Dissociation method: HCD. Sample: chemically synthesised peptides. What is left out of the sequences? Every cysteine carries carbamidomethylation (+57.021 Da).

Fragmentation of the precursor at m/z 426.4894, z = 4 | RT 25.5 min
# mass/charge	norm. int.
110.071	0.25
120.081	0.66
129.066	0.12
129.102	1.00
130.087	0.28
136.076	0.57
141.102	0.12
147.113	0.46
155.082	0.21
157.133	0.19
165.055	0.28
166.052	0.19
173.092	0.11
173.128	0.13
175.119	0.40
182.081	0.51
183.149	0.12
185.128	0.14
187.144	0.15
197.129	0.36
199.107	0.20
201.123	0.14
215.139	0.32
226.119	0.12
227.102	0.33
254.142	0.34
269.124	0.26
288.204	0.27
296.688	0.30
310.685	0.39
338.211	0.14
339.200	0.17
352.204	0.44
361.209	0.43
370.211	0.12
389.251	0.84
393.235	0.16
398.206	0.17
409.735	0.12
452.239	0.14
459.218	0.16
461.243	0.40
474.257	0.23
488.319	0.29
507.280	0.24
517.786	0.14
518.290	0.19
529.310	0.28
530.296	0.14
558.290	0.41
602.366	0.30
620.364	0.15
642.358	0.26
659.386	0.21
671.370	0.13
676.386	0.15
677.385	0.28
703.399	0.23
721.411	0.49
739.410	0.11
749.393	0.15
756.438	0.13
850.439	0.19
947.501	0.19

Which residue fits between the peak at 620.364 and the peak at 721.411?
Difference 101.047, in line with threonine (T) (residue mass 101.048).

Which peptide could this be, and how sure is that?
1. RVHNLTPEPGNVTIR [0.99]

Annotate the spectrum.
175.119: y1, 288.204: y2, 389.251: y3, 488.319: y4, 602.366: y5, 659.386: y6, 756.438: y7, 393.235: b3, 507.280: b4, 254.142: b4++, 620.364: b5, 310.685: b5++, 721.411: b6, 361.209: b6++, 409.735: b7++, 947.501: b8, 474.257: b8++, 642.358: y6-NH3, 739.410: y7-NH3, 370.211: y7-NH3++, 120.081: b2-NH3++, 703.399: b6-H2O, 352.204: b6-H2O++, 155.082: int PG, 173.128: int VT-CO, 187.144: int LT-CO, 197.129: int LT-H2O, 199.107: int TP, 201.123: int VT, 215.139: int LT, 227.102: int PE, 269.124: int PGN, 110.071: immonium H

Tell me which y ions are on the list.
y1, y2, y3, y4, y5, y6 and y7.

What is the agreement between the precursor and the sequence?
The error is +0.6 ppm, given a calculated m/z of 426.4891.

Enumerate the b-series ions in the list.
b3, b4, b5, b6, b7 and b8.